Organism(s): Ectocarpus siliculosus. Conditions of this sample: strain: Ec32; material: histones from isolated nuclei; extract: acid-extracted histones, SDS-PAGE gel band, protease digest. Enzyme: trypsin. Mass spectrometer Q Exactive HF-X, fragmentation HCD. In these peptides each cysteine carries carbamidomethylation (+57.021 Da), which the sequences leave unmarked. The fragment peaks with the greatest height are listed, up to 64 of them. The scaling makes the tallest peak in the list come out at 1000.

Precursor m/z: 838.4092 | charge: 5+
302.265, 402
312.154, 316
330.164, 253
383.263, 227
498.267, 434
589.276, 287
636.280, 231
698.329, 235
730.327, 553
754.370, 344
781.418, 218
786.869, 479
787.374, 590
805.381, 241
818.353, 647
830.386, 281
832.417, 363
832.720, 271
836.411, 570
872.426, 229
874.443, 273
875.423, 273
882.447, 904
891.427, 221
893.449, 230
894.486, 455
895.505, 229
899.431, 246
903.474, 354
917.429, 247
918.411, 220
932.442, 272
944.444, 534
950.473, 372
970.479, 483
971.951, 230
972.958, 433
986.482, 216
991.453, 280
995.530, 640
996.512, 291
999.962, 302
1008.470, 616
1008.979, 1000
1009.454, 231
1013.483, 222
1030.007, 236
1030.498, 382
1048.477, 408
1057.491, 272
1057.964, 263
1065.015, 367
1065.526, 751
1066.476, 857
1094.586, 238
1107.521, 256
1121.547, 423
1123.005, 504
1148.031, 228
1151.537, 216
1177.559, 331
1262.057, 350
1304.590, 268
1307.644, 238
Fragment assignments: 730.327: y12++, 786.869: y13++ +L, 836.411: y14++ +V, 944.444: y16++ +SE, 1008.979: y17++ +E, 1066.476: y18++ +D, 1123.005: y19++ +I, 1262.057: y21++ +DY, 882.447: b8, 995.530: b9 +I, 498.267: b9++, 1008.470: y8-NH3, 698.329: y12-CH4SO++, 999.962: y17-H2O++, 1057.491: y18-H2O++, 1057.964: y18-NH3++, 1307.644: b12-NH3, 312.154: int(LES-H2O), 330.164: int(LES), 787.374: y13++ M+1
What it could be: {"IGHFVEAQILESIEVDYIDESEVLTM[+15.9949]ADEDNHINKR": 0.90}
Molecular formula: C181H283N47O65S; Calculated monoisotopic mass: 4187.0005 Da; Error: +2.2 ppm; Source protein: pyridoxal 5'-phosphate synthase (glutamine hydrolyzing) (Esi_0185_0038, D7FP46); Location: 78-113; Precursor neutral mass: 4187.010 Da